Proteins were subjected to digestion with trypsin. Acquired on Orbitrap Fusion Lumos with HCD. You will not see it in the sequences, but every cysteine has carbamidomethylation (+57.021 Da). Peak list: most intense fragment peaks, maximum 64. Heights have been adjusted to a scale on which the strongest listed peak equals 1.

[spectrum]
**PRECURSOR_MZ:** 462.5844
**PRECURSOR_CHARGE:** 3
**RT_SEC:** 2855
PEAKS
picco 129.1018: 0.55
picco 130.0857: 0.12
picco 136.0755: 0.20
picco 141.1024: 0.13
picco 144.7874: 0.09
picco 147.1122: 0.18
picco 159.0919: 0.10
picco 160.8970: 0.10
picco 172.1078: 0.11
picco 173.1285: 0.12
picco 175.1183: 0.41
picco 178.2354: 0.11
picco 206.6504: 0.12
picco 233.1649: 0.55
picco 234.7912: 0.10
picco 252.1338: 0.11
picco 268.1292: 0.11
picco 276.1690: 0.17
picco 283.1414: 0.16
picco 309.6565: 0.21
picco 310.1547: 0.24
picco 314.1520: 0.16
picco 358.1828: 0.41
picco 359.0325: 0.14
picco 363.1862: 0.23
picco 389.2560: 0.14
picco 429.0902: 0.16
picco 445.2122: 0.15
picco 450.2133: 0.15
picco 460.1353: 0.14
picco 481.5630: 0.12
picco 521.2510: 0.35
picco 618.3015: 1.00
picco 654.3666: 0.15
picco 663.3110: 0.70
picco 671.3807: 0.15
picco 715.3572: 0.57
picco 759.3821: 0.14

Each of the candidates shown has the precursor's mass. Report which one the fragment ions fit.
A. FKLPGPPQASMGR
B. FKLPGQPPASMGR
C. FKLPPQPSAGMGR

Candidate B, FKLPGQPPASMGR. Number of matched b and y ions: 6 for A, 11 for B and 4 for C.

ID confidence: confident, 99%
Fragment matches: 175.1183 = y1; 276.1690 = b2; 283.1414 = PGQ internal; 309.6565 = y6++; 358.1828 = y7++; 363.1862 = y3; 389.2560 = b3; 450.2133 = y4; 521.2510 = y5; 618.3015 = y6; 654.3666 = b6-NH3; 671.3807 = b6; 715.3572 = y7